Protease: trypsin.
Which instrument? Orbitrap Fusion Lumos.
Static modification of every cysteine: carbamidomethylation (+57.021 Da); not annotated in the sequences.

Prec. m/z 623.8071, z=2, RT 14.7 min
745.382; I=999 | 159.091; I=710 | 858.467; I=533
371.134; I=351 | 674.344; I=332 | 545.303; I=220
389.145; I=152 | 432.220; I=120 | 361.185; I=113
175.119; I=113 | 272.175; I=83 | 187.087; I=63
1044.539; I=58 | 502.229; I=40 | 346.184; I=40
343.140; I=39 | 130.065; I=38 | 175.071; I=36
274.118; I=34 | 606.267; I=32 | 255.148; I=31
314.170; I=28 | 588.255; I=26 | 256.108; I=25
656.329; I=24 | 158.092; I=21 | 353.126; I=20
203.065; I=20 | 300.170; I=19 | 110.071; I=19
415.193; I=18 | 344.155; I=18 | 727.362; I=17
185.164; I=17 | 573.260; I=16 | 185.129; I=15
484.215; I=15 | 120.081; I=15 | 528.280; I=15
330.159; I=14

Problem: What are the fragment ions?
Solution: 175.119: y1, 361.185: y3, 432.220: y4, 545.303: y5, 674.344: y6, 745.382: y7, 858.467: y8, 1044.539: y9, 203.065: b2, 389.145: b3, 502.229: b4, 573.260: b5, 158.092: y1-NH3, 344.155: y3-NH3, 415.193: y4-NH3, 528.280: y5-NH3, 656.329: y6-H2O, 371.134: b3-H2O, 484.215: b4-H2O, 175.071: a2, 185.129: int(LA), 256.108: int(SW-H2O), 272.175: int(WL-CO), 274.118: int(SW), 300.170: int(WL), 314.170: int(LAE), 159.091: immonium W

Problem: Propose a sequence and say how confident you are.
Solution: DSWLAELAGER
Estimated confidence: very high
Other possibilities: none found

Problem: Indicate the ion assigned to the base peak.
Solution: The annotation at m/z 745.382 is y7, which stands for the last 7 residues (AELAGER), charge 1+.